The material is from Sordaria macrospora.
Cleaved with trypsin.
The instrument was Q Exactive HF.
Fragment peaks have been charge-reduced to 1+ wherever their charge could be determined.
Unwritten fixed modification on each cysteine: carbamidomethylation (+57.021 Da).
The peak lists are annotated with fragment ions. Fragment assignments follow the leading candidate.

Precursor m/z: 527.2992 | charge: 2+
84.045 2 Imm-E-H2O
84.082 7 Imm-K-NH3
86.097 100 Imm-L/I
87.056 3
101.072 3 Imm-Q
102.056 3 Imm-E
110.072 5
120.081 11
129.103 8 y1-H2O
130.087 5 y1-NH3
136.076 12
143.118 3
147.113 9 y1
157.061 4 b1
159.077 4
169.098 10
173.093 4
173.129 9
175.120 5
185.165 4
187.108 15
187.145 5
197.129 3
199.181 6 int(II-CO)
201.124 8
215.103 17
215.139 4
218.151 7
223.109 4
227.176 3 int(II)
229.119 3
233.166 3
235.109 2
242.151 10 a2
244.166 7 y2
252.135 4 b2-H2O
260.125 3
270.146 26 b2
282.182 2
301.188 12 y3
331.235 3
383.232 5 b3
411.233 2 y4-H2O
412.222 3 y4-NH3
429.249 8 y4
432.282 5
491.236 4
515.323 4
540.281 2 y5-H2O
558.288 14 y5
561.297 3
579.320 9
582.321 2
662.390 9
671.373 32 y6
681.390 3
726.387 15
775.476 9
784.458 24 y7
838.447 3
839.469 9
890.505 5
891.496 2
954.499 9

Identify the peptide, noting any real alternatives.
[+27.9949]-QIILEQGPK
Confidence in the match: probable
Alternatives: none in contention

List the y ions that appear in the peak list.
y1, y2, y3, y4, y5, y6 and y7.

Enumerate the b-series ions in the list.
b1, b2 and b3.